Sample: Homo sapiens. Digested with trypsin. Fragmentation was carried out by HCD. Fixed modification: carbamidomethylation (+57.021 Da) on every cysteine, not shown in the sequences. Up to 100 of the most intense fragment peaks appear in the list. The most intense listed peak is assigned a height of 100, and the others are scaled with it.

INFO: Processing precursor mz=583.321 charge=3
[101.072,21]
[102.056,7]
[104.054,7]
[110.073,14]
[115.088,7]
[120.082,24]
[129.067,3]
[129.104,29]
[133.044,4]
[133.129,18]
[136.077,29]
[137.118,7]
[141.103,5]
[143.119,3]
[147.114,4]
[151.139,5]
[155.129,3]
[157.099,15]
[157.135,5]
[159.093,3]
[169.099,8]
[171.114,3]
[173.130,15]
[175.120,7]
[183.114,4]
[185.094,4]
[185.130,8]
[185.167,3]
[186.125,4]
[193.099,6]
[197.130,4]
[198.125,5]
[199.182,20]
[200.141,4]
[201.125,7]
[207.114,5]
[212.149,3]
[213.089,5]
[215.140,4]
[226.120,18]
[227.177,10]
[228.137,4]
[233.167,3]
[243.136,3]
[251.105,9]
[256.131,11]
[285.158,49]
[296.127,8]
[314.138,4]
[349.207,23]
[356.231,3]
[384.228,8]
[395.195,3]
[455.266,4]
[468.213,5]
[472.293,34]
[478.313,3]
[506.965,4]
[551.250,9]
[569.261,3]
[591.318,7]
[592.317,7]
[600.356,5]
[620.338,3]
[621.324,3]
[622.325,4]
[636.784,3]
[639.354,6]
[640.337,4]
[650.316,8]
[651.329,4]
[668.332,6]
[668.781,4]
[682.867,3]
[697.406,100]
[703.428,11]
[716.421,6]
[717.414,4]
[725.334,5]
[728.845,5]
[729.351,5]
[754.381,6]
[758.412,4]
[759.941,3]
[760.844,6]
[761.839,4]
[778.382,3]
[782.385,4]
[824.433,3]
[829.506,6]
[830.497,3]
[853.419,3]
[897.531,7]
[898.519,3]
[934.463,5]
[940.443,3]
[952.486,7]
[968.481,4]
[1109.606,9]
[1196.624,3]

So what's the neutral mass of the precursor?
Neutral mass = 3 × (m/z − 1.00728) = 1746.941 Da.

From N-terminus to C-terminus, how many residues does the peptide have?
Peptide length = 17 residues.

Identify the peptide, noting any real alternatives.
GVQVPASPDTVPQPSLR, probability 99%

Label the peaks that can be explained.
* 101.072 = Q immonium
* 129.104 = a2
* 157.099 = b2
* 175.120 = y1
* 228.137 = y4-NH3++
* 256.131 = internal PAS
* 285.158 = b3
* 296.127 = internal PDT-H2O
* 314.138 = internal PDT
* 349.207 = y6++
* 356.231 = a4
* 384.228 = b4
* 455.266 = y4-NH3
* 468.213 = internal PASPD
* 472.293 = y4
* 569.261 = internal PASPDT
* 600.356 = y5
* 622.325 = b7-NH3
* 639.354 = b7
* 682.867 = y13++
* 697.406 = y6
* 897.531 = y8
* 934.463 = b10-H2O
* 952.486 = b10
* 1109.606 = y10

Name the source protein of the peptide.
Protein Jade-3 (JADE3, Q92613), residues 79 to 95.

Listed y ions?
y1, y4, y5, y6, y8, y10 and y13.

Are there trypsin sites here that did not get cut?
None were missed.

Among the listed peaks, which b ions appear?
b2, b3, b4, b7 and b10.